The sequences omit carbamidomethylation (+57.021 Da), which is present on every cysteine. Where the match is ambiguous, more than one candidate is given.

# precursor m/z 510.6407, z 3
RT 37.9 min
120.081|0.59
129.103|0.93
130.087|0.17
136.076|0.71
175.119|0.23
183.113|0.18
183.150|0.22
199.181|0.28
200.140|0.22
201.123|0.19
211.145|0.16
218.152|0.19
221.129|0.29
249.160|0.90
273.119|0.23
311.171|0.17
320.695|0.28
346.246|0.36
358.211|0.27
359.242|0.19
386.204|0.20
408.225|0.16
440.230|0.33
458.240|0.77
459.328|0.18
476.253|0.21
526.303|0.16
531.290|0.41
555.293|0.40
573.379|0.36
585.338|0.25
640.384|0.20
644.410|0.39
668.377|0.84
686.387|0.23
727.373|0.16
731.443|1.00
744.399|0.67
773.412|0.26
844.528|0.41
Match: EAKFPILSANIKAK
Assignment confidence: almost certain, 99%
Alternatives: none in contention
Modified residues: none
Chemical formula: C71H120N18O19
Monoisotopic mass: 1528.8977 Da
Error: +1.7 ppm
Explained intensity: 61%
Species: Homo sapiens
Fragment matches:
120.081|0.59 imm. F
129.103|0.93 y1-H2O+
130.087|0.17 y1-NH3+
136.076|0.71 ?
175.119|0.23 ?
183.113|0.18 ?
183.150|0.22 internal PI-CO
199.181|0.28 ?
200.140|0.22 y2-H2O+
201.123|0.19 y2-NH3+
211.145|0.16 internal PI
218.152|0.19 y2+
221.129|0.29 ?
249.160|0.90 ?
273.119|0.23 internal SAN
311.171|0.17 b3-H2O+
320.695|0.28 ?
346.246|0.36 y3+
358.211|0.27 internal FPI
359.242|0.19 ?
386.204|0.20 internal LSAN
408.225|0.16 ?
440.230|0.33 ?
458.240|0.77 b4-H2O+
459.328|0.18 y4+
476.253|0.21 b4+
526.303|0.16 ?
531.290|0.41 ?
555.293|0.40 b5-H2O+
573.379|0.36 y5+
585.338|0.25 ?
640.384|0.20 ?
644.410|0.39 y6+
668.377|0.84 b6-H2O+
686.387|0.23 b6+
727.373|0.16 ?
731.443|1.00 y7+
744.399|0.67 ?
773.412|0.26 ?
844.528|0.41 y8+

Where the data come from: The sample was sourced from Homo sapiens. enzyme=trypsin. Precursors were fragmented using HCD.